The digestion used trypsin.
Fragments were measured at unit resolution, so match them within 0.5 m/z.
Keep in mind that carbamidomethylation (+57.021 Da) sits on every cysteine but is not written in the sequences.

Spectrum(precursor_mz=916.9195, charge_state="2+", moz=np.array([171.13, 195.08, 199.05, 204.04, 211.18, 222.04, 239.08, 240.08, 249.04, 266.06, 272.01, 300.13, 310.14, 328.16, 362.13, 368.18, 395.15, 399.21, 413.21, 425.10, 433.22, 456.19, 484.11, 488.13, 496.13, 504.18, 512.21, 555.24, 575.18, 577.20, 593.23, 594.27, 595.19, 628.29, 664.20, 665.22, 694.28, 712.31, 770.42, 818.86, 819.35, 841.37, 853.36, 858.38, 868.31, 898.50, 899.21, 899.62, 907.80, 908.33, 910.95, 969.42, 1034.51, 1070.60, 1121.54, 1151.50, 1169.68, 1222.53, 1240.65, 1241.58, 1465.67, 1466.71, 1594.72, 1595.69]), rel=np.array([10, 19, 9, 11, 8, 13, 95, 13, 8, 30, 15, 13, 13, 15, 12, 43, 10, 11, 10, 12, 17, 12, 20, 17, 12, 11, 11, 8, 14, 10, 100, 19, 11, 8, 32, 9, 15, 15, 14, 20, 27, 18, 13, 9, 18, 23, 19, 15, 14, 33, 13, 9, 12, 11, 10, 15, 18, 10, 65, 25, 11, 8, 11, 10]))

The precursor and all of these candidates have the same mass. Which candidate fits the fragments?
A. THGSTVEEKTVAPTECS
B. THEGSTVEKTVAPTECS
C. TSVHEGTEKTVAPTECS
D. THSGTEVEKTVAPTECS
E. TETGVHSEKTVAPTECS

Answer: B

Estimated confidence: 99%
Interpreted peaks: 211.18 a2+; 239.08 b2+; 249.04 y2-NH3+; 266.06 y2+; 368.18 b3+; 395.15 y3+; 425.10 b4+; 496.13 y4+; 512.21 b5+; 575.18 y5-H2O+; 593.23 y5+; 594.27 y5+ isotope; 664.20 y6+; 665.22 y6+ isotope; 694.28 b7-H2O+; 712.31 b7+; 841.37 b8+; 908.33 parent-H2O++; 969.42 b9+; 1070.60 b10+; 1121.54 y10+; 1151.50 b11-H2O+; 1169.68 b11+; 1222.53 b12-H2O+; 1240.65 b12+; 1241.58 b12+ isotope; 1465.67 y14+; 1466.71 y14+ isotope; 1594.72 y15+; 1595.69 y15+ isotope